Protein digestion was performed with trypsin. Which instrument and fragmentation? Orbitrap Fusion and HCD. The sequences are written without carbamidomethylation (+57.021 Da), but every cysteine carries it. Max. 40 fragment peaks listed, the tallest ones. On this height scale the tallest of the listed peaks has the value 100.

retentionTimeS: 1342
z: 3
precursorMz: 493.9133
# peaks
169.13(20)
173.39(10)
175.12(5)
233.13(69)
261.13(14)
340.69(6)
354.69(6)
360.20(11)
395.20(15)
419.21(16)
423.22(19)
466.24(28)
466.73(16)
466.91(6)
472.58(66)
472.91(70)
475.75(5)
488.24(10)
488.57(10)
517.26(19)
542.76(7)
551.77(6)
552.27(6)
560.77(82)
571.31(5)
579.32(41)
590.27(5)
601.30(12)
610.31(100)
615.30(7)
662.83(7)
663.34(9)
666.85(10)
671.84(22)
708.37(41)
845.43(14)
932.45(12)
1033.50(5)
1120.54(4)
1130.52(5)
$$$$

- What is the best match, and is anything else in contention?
  M[Oxidation]IVSTSHELAGYR
Estimated confidence: near certain

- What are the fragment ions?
  y1 = 175.12, y3 = 395.20, y4 = 466.24, y5 = 579.32, y6 = 708.37, y6^2+ = 354.69, y7 = 845.43, y7^2+ = 423.22, y8 = 932.45, y8^2+ = 466.73, y9 = 1033.50, y9^2+ = 517.26, y10 = 1120.54, y10^2+ = 560.77, y11^2+ = 610.31, y12^2+ = 666.85, b2 = 261.13, b3 = 360.20, y10-H2O^2+ = 551.77, y11-H2O^2+ = 601.30, b6-CH4SO = 571.31, a2 = 233.13, prec-CH4SO^3+ = 472.58, prec-NH3^3+ = 488.24, prec-CH4SO^3+ isotope = 472.91, prec-NH3^3+ isotope = 488.57, y10-H2O^2+ isotope = 552.27

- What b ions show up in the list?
  b2 and b3.